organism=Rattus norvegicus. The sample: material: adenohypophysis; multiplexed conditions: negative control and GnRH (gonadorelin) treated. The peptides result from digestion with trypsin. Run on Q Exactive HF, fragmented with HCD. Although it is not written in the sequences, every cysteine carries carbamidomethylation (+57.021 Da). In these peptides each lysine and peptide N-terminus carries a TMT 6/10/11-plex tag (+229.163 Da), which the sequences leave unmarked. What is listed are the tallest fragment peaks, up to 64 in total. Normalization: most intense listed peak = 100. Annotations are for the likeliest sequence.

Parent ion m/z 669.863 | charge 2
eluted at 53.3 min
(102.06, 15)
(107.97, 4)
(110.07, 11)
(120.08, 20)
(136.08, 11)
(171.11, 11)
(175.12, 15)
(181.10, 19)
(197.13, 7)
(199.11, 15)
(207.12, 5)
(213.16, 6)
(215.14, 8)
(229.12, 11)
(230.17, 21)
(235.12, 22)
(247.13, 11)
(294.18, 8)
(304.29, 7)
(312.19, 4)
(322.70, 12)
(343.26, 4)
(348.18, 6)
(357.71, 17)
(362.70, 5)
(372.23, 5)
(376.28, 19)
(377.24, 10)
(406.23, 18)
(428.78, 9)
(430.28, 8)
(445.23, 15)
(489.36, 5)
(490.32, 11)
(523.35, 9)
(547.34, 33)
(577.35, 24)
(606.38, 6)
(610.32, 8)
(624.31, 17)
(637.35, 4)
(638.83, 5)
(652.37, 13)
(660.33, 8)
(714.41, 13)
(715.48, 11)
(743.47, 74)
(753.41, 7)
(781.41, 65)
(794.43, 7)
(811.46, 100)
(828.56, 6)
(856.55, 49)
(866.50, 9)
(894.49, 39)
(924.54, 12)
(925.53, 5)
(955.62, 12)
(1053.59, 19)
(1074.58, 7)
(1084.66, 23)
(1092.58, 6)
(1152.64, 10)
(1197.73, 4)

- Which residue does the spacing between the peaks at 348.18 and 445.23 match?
  Peak-to-peak difference 97.05; matches proline (P), residue mass 97.05.

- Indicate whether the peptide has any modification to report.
  No, none to report.

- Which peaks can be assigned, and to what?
  y2	247.13
y3	348.18
y4	445.23
b1	377.24
b3	652.37
b4	781.41
b5	894.49
b7	1092.58
y2-H2O	229.12
b7-H2O	1074.58
a4	753.41
a5	866.50
LPT-H2O internal	294.18
LPT internal	312.19
Imm-E	102.06
Imm-F	120.08
cleaved tag	230.17

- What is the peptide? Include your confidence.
  FFQELPTLD
Reliability: near certain, 99%

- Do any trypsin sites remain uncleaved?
  There are none.

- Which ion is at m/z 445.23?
  You are looking at y4 at m/z 445.23, which corresponds to the last 4 residues (PTLD), charge 1+.

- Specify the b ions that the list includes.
  b1, b3, b4, b5 and b7.

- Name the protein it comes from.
  Pyridoxal-dependent decarboxylase domain-containing protein 1 (Pdxdc1, A0A1W2Q6L1), residues 431 to 439.